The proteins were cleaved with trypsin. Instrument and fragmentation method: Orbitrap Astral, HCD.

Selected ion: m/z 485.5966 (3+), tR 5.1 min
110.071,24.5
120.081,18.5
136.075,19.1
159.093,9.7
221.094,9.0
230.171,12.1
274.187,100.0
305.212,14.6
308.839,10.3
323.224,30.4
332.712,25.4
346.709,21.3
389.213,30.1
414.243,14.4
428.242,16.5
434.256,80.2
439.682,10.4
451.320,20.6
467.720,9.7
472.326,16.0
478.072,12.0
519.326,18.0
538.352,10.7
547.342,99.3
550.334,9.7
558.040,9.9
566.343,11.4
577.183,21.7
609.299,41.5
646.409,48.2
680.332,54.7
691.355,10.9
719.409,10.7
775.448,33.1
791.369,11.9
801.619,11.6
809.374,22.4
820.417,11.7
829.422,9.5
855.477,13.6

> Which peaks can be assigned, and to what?
y2: 274.187
y3: 389.213
y5: 609.299
y6: 680.332
y7: 809.374
b1: 434.256
b2: 547.342
b3: 646.409
b4: 775.448
y7-H2O: 791.369
internal GY: 221.094
imm Y: 136.075
intact tag: 305.212

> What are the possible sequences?
[TMTpro]-ELVEAGYDVR
Match confidence: 0.99
Next best: nothing close

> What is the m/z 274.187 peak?
The signal at m/z 274.187 is annotated y2: the last 2 residues (VR), charge 1+.

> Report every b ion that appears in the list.
b1, b2, b3 and b4.

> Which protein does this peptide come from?
Palmitoyltransferase ZDHHC17 (ZDHHC17, Q8IUH5), residues 75 to 84 (not unique: other genes encoding it, 1).

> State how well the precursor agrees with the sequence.
A theoretical m/z of 485.5985 puts the error at -4.0 ppm.